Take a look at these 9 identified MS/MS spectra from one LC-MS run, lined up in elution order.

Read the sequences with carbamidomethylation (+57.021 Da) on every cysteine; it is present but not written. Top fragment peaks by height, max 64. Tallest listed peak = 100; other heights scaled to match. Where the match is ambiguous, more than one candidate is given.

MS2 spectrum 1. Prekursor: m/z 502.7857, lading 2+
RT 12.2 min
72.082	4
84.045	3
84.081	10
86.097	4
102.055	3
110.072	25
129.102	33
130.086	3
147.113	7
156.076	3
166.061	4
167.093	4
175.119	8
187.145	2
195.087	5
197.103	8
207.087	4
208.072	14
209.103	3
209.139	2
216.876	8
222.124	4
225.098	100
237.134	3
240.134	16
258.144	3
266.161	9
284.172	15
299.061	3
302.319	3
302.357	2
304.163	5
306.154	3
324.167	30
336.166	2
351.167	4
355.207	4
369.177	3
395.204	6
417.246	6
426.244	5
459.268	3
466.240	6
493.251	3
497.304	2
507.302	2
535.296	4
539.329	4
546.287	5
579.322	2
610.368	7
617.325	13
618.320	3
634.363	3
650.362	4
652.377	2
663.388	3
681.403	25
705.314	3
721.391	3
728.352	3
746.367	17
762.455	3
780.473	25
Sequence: SHVAAIAAHK
Estimated probability: 99%
Alternative assignments: nothing close
PTMs: none
Monoisotopic mass: 1003.5563 Da
Precursor mass error: +0.5 ppm
Intensity explained: 67%
Bonds covered: 9 of 9
Residues the ladder does not order: none
Peak assignments:
72.082	4 imm V
84.045	3 ?
84.081	10 imm K-17
86.097	4 imm L/I
102.055	3 ?
110.072	25 imm H
129.102	33 y1-18
130.086	3 y1-17
147.113	7 y1
156.076	3 ?
166.061	4 ?
167.093	4 ?
175.119	8 ?
187.145	2 ?
195.087	5 ?
197.103	8 a2
207.087	4 b2-18
208.072	14 ?
209.103	3 internal AH
209.139	2 internal HV-28
216.876	8 ?
222.124	4 ?
225.098	100 b2
237.134	3 internal HV
240.134	16 ?
258.144	3 ?
266.161	9 y2-18
284.172	15 y2
299.061	3 ?
302.319	3 ?
302.357	2 ?
304.163	5 ?
306.154	3 b3-18
324.167	30 b3
336.166	2 ?
351.167	4 ?
355.207	4 y3
369.177	3 ?
395.204	6 b4
417.246	6 ?
426.244	5 y4
459.268	3 y9^2
466.240	6 b5
493.251	3 ?
497.304	2 ?
507.302	2 ?
535.296	4 ?
539.329	4 y5
546.287	5 ?
579.322	2 b6
610.368	7 y6
617.325	13 ?
618.320	3 ?
634.363	3 ?
650.362	4 b7
652.377	2 ?
663.388	3 ?
681.403	25 y7
705.314	3 ?
721.391	3 ?
728.352	3 ?
746.367	17 ?
762.455	3 ?
780.473	25 y8
Apparently also in the isolation window: EKEAEIER (2+, m/z 502.26): y1 175.12, b2 258.14, y2 304.16, y3 417.25, y4 546.29, y5 617.33, y6 746.37

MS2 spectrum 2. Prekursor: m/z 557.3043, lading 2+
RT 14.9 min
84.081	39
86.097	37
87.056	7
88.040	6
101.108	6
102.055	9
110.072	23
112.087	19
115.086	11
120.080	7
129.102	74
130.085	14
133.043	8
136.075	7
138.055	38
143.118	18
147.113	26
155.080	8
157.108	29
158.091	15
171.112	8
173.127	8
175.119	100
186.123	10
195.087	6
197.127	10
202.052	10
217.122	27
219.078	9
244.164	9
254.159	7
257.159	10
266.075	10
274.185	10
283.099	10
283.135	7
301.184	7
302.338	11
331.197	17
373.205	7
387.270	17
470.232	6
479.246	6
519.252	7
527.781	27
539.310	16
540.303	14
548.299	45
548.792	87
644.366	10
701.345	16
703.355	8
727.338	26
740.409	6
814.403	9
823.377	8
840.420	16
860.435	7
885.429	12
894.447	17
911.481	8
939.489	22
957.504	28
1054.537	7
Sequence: RPSEQEIVR
Estimated probability: 99%
Alternative assignments: nothing close
PTMs: none
Monoisotopic mass: 1112.5938 Da
Precursor mass error: +0.2 ppm
Intensity explained: 46%
Bonds covered: 6 of 8
Source protein: EF-hand domain-containing protein (QR46_0689, A0A132NYX5)
Residues the ladder does not order: S3-E4, Q5-E6
Peak assignments:
84.081	39 ?
86.097	37 imm L/I
87.056	7 ?
88.040	6 ?
101.108	6 ?
102.055	9 imm E
110.072	23 ?
112.087	19 imm R-17
115.086	11 ?
120.080	7 ?
129.102	74 ?
130.085	14 ?
133.043	8 ?
136.075	7 ?
138.055	38 ?
143.118	18 ?
147.113	26 ?
155.080	8 ?
157.108	29 y1-18
158.091	15 y1-17
171.112	8 ?
173.127	8 ?
175.119	100 y1
186.123	10 ?
195.087	6 ?
197.127	10 ?
202.052	10 ?
217.122	27 ?
219.078	9 ?
244.164	9 ?
254.159	7 b2
257.159	10 y2-17
266.075	10 ?
274.185	10 y2
283.099	10 ?
283.135	7 ?
301.184	7 ?
302.338	11 ?
331.197	17 ?
373.205	7 ?
387.270	17 y3
470.232	6 b4
479.246	6 y8^2
519.252	7 ?
527.781	27 ?
539.310	16 ?
540.303	14 ?
548.299	45 precursor-18^2
548.792	87 precursor-17^2
644.366	10 y5
701.345	16 ?
703.355	8 ?
727.338	26 b6
740.409	6 ?
814.403	9 ?
823.377	8 b7-17
840.420	16 b7
860.435	7 y7
885.429	12 ?
894.447	17 ?
911.481	8 ?
939.489	22 b8
957.504	28 y8
1054.537	7 ?

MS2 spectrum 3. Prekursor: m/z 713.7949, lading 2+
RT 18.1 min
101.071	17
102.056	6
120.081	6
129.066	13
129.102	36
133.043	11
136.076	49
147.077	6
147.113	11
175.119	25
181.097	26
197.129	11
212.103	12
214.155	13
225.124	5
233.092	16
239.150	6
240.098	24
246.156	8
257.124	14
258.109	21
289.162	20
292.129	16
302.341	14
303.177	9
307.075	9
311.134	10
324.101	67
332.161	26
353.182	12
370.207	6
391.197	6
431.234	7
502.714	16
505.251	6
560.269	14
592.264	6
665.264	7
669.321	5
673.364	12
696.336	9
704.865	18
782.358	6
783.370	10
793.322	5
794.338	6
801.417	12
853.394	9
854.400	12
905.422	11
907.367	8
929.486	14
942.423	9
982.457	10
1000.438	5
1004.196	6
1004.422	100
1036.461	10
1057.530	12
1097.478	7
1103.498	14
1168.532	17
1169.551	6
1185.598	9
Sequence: YCVPNQCTDNR
Estimated probability: 99%
Alternative assignments: nothing close
PTMs: only the fixed ones
Monoisotopic mass: 1425.5765 Da
Precursor mass error: -0.9 ppm
Intensity explained: 37%
Bonds covered: 7 of 10
Residues the ladder does not order: Y1-C2, C7-D9
Peak assignments:
101.071	17 imm Q
102.056	6 ?
120.081	6 ?
129.066	13 ?
129.102	36 ?
133.043	11 imm C(cam)
136.076	49 imm Y
147.077	6 ?
147.113	11 ?
175.119	25 y1
181.097	26 ?
197.129	11 ?
212.103	12 ?
214.155	13 ?
225.124	5 ?
233.092	16 ?
239.150	6 ?
240.098	24 ?
246.156	8 ?
257.124	14 ?
258.109	21 ?
289.162	20 y2
292.129	16 ?
302.341	14 ?
303.177	9 ?
307.075	9 ?
311.134	10 ?
324.101	67 b2
332.161	26 ?
353.182	12 ?
370.207	6 ?
391.197	6 ?
431.234	7 ?
502.714	16 y8^2
505.251	6 ?
560.269	14 ?
592.264	6 ?
665.264	7 y5
669.321	5 ?
673.364	12 ?
696.336	9 ?
704.865	18 ?
782.358	6 ?
783.370	10 ?
793.322	5 y6
794.338	6 ?
801.417	12 ?
853.394	9 ?
854.400	12 ?
905.422	11 ?
907.367	8 y7
929.486	14 ?
942.423	9 ?
982.457	10 ?
1000.438	5 ?
1004.196	6 ?
1004.422	100 y8
1036.461	10 ?
1057.530	12 ?
1097.478	7 ?
1103.498	14 y9
1168.532	17 ?
1169.551	6 ?
1185.598	9 ?
Apparently also in the isolation window: QLQQQQLEQQR (2+, m/z 713.87): y2 303.18, b3 370.21, y3 431.23, y5 673.36, y6 801.42, y9 1185.60

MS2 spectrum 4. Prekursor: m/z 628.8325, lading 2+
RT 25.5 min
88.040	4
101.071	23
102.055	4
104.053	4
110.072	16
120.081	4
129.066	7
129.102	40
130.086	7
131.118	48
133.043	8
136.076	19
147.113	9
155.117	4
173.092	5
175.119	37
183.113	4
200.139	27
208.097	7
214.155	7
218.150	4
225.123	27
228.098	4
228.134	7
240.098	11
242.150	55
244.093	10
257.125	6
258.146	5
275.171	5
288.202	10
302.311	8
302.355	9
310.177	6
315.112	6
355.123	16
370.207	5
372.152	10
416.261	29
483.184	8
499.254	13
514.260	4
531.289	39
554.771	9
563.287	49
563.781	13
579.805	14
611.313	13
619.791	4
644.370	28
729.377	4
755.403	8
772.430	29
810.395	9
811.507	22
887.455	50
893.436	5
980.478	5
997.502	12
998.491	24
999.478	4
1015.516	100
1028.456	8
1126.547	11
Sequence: IQQDQLDQIR
Estimated probability: 99%
Alternative assignments: nothing close
PTMs: none
Monoisotopic mass: 1255.6521 Da
Precursor mass error: -1.3 ppm
Intensity explained: 60%
Bonds covered: 8 of 9
Residues the ladder does not order: I1-Q2
Peak assignments:
88.040	4 imm D
101.071	23 imm Q
102.055	4 ?
104.053	4 ?
110.072	16 ?
120.081	4 ?
129.066	7 ?
129.102	40 ?
130.086	7 ?
131.118	48 ?
133.043	8 ?
136.076	19 ?
147.113	9 ?
155.117	4 ?
173.092	5 ?
175.119	37 y1
183.113	4 ?
200.139	27 ?
208.097	7 ?
214.155	7 a2
218.150	4 ?
225.123	27 b2-17
228.098	4 ?
228.134	7 ?
240.098	11 ?
242.150	55 b2
244.093	10 internal QD
257.125	6 internal QQ
258.146	5 ?
275.171	5 ?
288.202	10 y2
302.311	8 ?
302.355	9 ?
310.177	6 ?
315.112	6 ?
355.123	16 ?
370.207	5 b3
372.152	10 internal QQD
416.261	29 y3
483.184	8 ?
499.254	13 y8-18^2
514.260	4 y4-17
531.289	39 y4
554.771	9 ?
563.287	49 y9-18^2
563.781	13 y9-17^2
579.805	14 ?
611.313	13 ?
619.791	4 ?
644.370	28 y5
729.377	4 ?
755.403	8 y6-17
772.430	29 y6
810.395	9 ?
811.507	22 ?
887.455	50 y7
893.436	5 ?
980.478	5 ?
997.502	12 y8-18
998.491	24 y8-17
999.478	4 ?
1015.516	100 y8
1028.456	8 ?
1126.547	11 y9-17

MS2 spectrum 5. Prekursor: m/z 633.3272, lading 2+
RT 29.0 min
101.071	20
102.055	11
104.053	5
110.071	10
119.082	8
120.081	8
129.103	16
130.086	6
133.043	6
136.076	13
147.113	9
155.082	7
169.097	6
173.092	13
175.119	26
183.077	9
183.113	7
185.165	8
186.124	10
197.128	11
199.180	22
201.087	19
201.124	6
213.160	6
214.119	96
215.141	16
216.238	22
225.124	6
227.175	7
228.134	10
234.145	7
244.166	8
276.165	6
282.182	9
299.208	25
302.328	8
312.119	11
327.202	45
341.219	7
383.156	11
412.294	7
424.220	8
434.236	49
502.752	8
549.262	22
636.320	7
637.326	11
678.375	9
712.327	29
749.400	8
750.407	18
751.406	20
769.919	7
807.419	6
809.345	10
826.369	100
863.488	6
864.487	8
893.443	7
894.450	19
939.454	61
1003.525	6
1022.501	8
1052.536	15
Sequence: GGVLINYDGTTR
Estimated probability: 99%
Alternative assignments: nothing close
PTMs: none
Monoisotopic mass: 1264.6412 Da
Precursor mass error: -1.0 ppm
Intensity explained: 56%
Bonds covered: 8 of 11
Residues the ladder does not order: G1-V3, G9-T10
Peak assignments:
101.071	20 ?
102.055	11 ?
104.053	5 ?
110.071	10 ?
119.082	8 ?
120.081	8 ?
129.103	16 ?
130.086	6 ?
133.043	6 ?
136.076	13 imm Y
147.113	9 ?
155.082	7 ?
169.097	6 ?
173.092	13 ?
175.119	26 y1
183.077	9 ?
183.113	7 ?
185.165	8 internal VL-28
186.124	10 a3
197.128	11 ?
199.180	22 internal LI-28
201.087	19 ?
201.124	6 ?
213.160	6 internal VL
214.119	96 b3
215.141	16 ?
216.238	22 ?
225.124	6 ?
227.175	7 internal LI
228.134	10 internal IN
234.145	7 ?
244.166	8 ?
276.165	6 y2
282.182	9 ?
299.208	25 a4
302.328	8 ?
312.119	11 ?
327.202	45 b4
341.219	7 internal LIN
383.156	11 ?
412.294	7 ?
424.220	8 ?
434.236	49 y4
502.752	8 ?
549.262	22 y5
636.320	7 ?
637.326	11 ?
678.375	9 ?
712.327	29 y6
749.400	8 ?
750.407	18 ?
751.406	20 ?
769.919	7 ?
807.419	6 ?
809.345	10 y7-17
826.369	100 y7
863.488	6 ?
864.487	8 ?
893.443	7 ?
894.450	19 ?
939.454	61 y8
1003.525	6 ?
1022.501	8 ?
1052.536	15 y9

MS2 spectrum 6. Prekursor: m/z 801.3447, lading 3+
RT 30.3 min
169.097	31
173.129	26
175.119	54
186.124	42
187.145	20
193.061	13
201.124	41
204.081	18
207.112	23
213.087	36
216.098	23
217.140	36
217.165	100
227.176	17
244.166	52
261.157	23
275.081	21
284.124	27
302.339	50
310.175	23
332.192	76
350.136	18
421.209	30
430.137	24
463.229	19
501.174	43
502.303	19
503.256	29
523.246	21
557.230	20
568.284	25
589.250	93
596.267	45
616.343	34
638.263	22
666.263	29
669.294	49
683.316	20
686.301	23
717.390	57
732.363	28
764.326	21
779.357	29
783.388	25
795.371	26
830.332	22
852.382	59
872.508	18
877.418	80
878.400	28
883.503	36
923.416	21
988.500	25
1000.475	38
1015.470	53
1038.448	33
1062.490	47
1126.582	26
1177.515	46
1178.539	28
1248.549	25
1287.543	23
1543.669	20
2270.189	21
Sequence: ECTGAFITNCADGQCTANVGGAK
Estimated probability: 90%
Alternative assignments: nothing close
PTMs: only the fixed ones
Monoisotopic mass: 2401.0097 Da
Precursor mass error: +1.1 ppm
Intensity explained: 25%
Bonds covered: 8 of 22
Residues the ladder does not order: E1-F6, I7-C10, G13-Q14, A17-V19, G20-K23
Peak assignments:
169.097	31 ?
173.129	26 ?
175.119	54 ?
186.124	42 ?
187.145	20 ?
193.061	13 ?
201.124	41 y2-17
204.081	18 ?
207.112	23 ?
213.087	36 ?
216.098	23 ?
217.140	36 ?
217.165	100 ?
227.176	17 ?
244.166	52 ?
261.157	23 ?
275.081	21 ?
284.124	27 ?
302.339	50 ?
310.175	23 ?
332.192	76 y4
350.136	18 ?
421.209	30 ?
430.137	24 b4-18
463.229	19 ?
501.174	43 b5-18
502.303	19 ?
503.256	29 ?
523.246	21 y11-17^2
557.230	20 ?
568.284	25 ?
589.250	93 ?
596.267	45 ?
616.343	34 y7
638.263	22 a6
666.263	29 b6
669.294	49 ?
683.316	20 ?
686.301	23 ?
717.390	57 y8
732.363	28 ?
764.326	21 ?
779.357	29 ?
783.388	25 ?
795.371	26 ?
830.332	22 ?
852.382	59 ?
872.508	18 ?
877.418	80 y9
878.400	28 ?
883.503	36 ?
923.416	21 ?
988.500	25 ?
1000.475	38 ?
1015.470	53 ?
1038.448	33 ?
1062.490	47 y11
1126.582	26 ?
1177.515	46 y12
1178.539	28 ?
1248.549	25 y13
1287.543	23 ?
1543.669	20 ?
2270.189	21 ?

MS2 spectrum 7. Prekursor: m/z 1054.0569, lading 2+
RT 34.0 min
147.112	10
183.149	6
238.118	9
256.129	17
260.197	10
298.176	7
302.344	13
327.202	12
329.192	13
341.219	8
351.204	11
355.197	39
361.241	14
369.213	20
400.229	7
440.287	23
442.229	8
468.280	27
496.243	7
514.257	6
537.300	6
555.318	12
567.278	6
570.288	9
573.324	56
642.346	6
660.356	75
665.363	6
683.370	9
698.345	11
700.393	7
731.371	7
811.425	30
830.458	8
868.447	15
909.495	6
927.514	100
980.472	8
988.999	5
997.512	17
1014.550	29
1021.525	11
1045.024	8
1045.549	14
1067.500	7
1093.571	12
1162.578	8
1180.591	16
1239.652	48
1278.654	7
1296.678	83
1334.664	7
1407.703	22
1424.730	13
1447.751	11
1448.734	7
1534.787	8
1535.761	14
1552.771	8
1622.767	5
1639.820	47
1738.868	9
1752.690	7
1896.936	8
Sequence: IPSAVSQQGPQSPGISPDTLK
Estimated probability: 99%
Alternative assignments: nothing close
PTMs: none
Monoisotopic mass: 2106.0957 Da
Precursor mass error: +1.7 ppm
Intensity explained: 87%
Bonds covered: 18 of 20
Residues the ladder does not order: P10-Q11, P17-D18
Peak assignments:
147.112	10 y1
183.149	6 a2
238.118	9 internal PSA-18
256.129	17 internal PSA
260.197	10 y2
298.176	7 b3
302.344	13 ?
327.202	12 ?
329.192	13 ?
341.219	8 a4
351.204	11 b4-18
355.197	39 internal PSAV
361.241	14 y3
369.213	20 b4
400.229	7 ?
440.287	23 a5
442.229	8 internal PSAVS
468.280	27 b5
496.243	7 ?
514.257	6 ?
537.300	6 b6-18
555.318	12 b6
567.278	6 internal PGISPD
570.288	9 internal PSAVSQ
573.324	56 y5
642.346	6 y6-18
660.356	75 y6
665.363	6 b7-18
683.370	9 b7
698.345	11 ?
700.393	7 ?
731.371	7 ?
811.425	30 b8
830.458	8 y8
868.447	15 b9
909.495	6 y9-18
927.514	100 y9
980.472	8 ?
988.999	5 y20-17^2
997.512	17 y20^2
1014.550	29 y10
1021.525	11 ?
1045.024	8 ?
1045.549	14 precursor-17^2
1067.500	7 ?
1093.571	12 b11
1162.578	8 b12-18
1180.591	16 b12
1239.652	48 y12
1278.654	7 y13-18
1296.678	83 y13
1334.664	7 b14
1407.703	22 y14-17
1424.730	13 y14
1447.751	11 b15
1448.734	7 ?
1534.787	8 b16
1535.761	14 y15-17
1552.771	8 y15
1622.767	5 ?
1639.820	47 y16
1738.868	9 y17
1752.690	7 ?
1896.936	8 y19

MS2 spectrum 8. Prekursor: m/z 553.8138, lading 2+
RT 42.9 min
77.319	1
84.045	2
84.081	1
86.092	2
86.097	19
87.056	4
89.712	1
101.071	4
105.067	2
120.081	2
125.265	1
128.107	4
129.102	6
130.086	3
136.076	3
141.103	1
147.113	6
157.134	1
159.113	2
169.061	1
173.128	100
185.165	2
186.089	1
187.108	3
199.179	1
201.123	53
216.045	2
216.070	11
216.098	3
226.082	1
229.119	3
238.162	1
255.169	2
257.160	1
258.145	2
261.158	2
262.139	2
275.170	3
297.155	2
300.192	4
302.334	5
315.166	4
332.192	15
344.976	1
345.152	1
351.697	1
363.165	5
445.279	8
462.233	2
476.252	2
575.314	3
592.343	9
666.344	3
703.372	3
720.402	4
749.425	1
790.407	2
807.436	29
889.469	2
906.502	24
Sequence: SIVSQFLGQK
Estimated probability: 99%
Alternative assignments: nothing close
PTMs: none
Monoisotopic mass: 1105.6132 Da
Precursor mass error: -0.1 ppm
Intensity explained: 84%
Bonds covered: 8 of 9
Source protein: SSU ribosomal protein S19E (QR46_4253, A0A132NP83)
Residues the ladder does not order: S1-I2
Peak assignments:
77.319	1 ?
84.045	2 imm Q-17
84.081	1 imm K-17
86.092	2 ?
86.097	19 imm L/I
87.056	4 ?
89.712	1 ?
101.071	4 imm Q
105.067	2 ?
120.081	2 imm F
125.265	1 ?
128.107	4 ?
129.102	6 y1-18
130.086	3 y1-17
136.076	3 ?
141.103	1 ?
147.113	6 y1
157.134	1 ?
159.113	2 internal VS-28
169.061	1 ?
173.128	100 a2
185.165	2 ?
186.089	1 internal GQ
187.108	3 internal VS
199.179	1 ?
201.123	53 b2
216.045	2 ?
216.070	11 ?
216.098	3 internal SQ
226.082	1 ?
229.119	3 ?
238.162	1 ?
255.169	2 ?
257.160	1 y2-18
258.145	2 y2-17
261.158	2 internal FL
262.139	2 ?
275.170	3 y2
297.155	2 ?
300.192	4 b3
302.334	5 ?
315.166	4 y3-17
332.192	15 y3
344.976	1 ?
345.152	1 ?
351.697	1 ?
363.165	5 internal SQF
445.279	8 y4
462.233	2 internal VSQF
476.252	2 internal SQFL
575.314	3 y5-17
592.343	9 y5
666.344	3 ?
703.372	3 y6-17
720.402	4 y6
749.425	1 ?
790.407	2 y7-17
807.436	29 y7
889.469	2 y8-17
906.502	24 y8

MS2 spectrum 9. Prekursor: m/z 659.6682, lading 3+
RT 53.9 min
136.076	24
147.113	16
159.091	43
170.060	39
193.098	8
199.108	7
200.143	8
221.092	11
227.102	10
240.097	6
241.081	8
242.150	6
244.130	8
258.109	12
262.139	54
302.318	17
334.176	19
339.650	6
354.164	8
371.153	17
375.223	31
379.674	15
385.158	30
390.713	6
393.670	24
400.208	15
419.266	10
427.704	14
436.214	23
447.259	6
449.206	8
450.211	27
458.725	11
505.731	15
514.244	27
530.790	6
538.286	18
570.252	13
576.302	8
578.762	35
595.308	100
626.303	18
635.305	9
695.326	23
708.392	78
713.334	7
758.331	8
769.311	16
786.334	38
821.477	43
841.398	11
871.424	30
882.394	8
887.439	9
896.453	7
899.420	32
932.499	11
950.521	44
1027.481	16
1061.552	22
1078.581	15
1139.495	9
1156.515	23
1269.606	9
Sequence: WGRPECLQELLGYIDK
Estimated probability: 99%
Alternative assignments: nothing close
PTMs: only the fixed ones
Monoisotopic mass: 1975.9826 Da
Precursor mass error: +0.1 ppm
Intensity explained: 81%
Bonds covered: 12 of 15
Residues the ladder does not order: W1-R3, P4-E5
Peak assignments:
136.076	24 imm Y
147.113	16 y1
159.091	43 imm W
170.060	39 ?
193.098	8 internal GY-28
199.108	7 internal PE-28
200.143	8 ?
221.092	11 internal GY
227.102	10 internal PE
240.097	6 internal QE-18
241.081	8 ?
242.150	6 internal LQ
244.130	8 y2-18
258.109	12 internal QE
262.139	54 y2
302.318	17 ?
334.176	19 internal LGY
339.650	6 ?
354.164	8 ?
371.153	17 ?
375.223	31 y3
379.674	15 ?
385.158	30 b6-17^2
390.713	6 ?
393.670	24 b6^2
400.208	15 b3
419.266	10 ?
427.704	14 ?
436.214	23 ?
447.259	6 internal LLGY
449.206	8 internal GYID
450.211	27 b7^2
458.725	11 ?
505.731	15 b8-17^2
514.244	27 b8^2
530.790	6 y9-18^2
538.286	18 y4
570.252	13 b9-17^2
576.302	8 ?
578.762	35 b9^2
595.308	100 y5
626.303	18 b5
635.305	9 b10^2
695.326	23 ?
708.392	78 y6
713.334	7 ?
758.331	8 ?
769.311	16 b6-17
786.334	38 b6
821.477	43 y7
841.398	11 ?
871.424	30 a7
882.394	8 b7-17
887.439	9 y15-17^2
896.453	7 ?
899.420	32 b7
932.499	11 y8-18
950.521	44 y8
1027.481	16 b8
1061.552	22 y9-17
1078.581	15 y9
1139.495	9 b9-17
1156.515	23 b9
1269.606	9 b10

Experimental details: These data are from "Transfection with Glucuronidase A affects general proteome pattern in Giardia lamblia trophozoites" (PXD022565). Biological source: Giardia duodenalis assemblage B. Experimental condition: strain: WBC6; material: trophozoites; genotype: wild type (untransfected); medium: modified TYI-S-33. The protease used was trypsin. Instrument: Q Exactive HF (fragmentation by HCD).